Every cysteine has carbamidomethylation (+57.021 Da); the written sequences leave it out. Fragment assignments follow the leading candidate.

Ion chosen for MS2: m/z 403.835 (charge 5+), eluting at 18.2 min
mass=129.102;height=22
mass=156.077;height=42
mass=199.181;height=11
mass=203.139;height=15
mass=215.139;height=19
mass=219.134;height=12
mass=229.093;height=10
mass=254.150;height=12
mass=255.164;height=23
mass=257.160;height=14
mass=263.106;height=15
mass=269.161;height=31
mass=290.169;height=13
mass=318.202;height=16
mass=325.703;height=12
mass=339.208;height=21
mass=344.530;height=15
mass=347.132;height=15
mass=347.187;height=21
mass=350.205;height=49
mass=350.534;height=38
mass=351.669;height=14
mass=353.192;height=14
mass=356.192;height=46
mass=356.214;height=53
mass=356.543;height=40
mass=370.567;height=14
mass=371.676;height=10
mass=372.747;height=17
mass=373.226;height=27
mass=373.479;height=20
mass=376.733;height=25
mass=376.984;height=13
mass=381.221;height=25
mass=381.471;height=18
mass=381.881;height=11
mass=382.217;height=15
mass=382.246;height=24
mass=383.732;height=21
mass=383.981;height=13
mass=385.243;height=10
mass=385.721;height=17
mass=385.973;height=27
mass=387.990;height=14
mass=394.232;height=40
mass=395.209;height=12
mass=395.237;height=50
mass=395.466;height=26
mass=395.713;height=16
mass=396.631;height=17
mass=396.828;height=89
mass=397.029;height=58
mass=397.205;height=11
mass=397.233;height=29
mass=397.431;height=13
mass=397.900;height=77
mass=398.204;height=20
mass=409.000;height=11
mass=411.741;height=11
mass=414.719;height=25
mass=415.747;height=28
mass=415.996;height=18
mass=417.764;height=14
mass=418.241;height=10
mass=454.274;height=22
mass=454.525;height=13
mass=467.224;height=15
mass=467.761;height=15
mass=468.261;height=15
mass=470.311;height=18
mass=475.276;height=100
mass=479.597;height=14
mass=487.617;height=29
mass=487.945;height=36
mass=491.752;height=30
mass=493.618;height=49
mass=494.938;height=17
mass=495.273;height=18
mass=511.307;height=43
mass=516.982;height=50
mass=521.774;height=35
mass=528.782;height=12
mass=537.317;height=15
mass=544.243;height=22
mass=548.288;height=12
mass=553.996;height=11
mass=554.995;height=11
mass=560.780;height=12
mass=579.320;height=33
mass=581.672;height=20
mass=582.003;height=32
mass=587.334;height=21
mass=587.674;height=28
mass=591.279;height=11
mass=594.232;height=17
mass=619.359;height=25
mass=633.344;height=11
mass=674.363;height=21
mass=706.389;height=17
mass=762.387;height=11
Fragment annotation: {"475.276": "b9 2+", "356.214": "y10 3+", "493.618": "y14 3+", "356.192": "y3", "511.307": "b15 3+", "156.077": "y1", "269.161": "b5 2+", "587.674": "b17 3+", "382.246": "b7 2+", "255.164": "b7 3+", "467.224": "y4-NH3", "537.317": "b5", "353.192": "b3", "417.764": "b8 2+", "325.703": "b6 2+", "554.995": "y16 3+", "553.996": "b16 3+"}
Best candidate: SKHAIIIADKRLGGAQTVH
Est. probability: 0.99
Elemental formula: C88H151N29O25
Calculated monoisotopic mass: 2014.1436 Da
Share of listed intensity explained: 23%
Cleavages seen: 10 of 18
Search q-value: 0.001
Protein match: Coatomer subunit alpha (CHLRE_13g565850v5, A0A2K3CZA0)
Location: 510-528
Species: Chlamydomonas reinhardtii
Neutral mass: 2014.139 Da
Order not shown by the fragments: S1-H3, A4-I5, K10-A15

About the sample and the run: The biological material was derived from Chlamydomonas reinhardtii. Digest: chymotrypsin. Note that the data were acquired on Orbitrap Fusion Lumos with CID fragmentation.